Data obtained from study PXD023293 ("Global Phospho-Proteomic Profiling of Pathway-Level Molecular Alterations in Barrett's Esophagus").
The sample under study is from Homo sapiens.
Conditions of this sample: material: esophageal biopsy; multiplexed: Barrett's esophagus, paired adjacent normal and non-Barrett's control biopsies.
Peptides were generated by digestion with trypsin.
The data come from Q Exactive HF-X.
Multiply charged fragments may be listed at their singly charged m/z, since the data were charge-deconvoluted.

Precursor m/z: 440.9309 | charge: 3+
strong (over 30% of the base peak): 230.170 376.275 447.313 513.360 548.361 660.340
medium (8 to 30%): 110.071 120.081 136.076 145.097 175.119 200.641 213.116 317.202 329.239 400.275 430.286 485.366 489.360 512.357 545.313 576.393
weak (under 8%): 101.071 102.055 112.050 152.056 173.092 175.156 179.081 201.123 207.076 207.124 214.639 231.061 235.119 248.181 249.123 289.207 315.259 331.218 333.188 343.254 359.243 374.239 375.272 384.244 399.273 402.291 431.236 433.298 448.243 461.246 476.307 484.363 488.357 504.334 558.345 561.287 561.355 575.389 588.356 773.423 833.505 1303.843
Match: [TMT6plex]-SLN[Deamidated]DITAK[TMT6plex], probability 98%
Mods: a TMT 6/10/11-plex tag on the N-terminus, deamidation on N3 and a TMT 6/10/11-plex tag on K8; Calculated mass: 1319.7702 Da; Observed mass: 1319.771 Da; Residues the ladder does not order: none
Labelled peaks: 145.097 (internal TA-CO), 173.092 (internal TA), 230.170 (cleaved tag), 231.061 (internal N[Deamidated]D), 289.207 (a1), 317.202 (b1), 376.275 (y1), 402.291 (a2), 430.286 (b2), 447.313 (y2), 545.313 (b3), 548.361 (y3), 660.340 (b4), 773.423 (b5)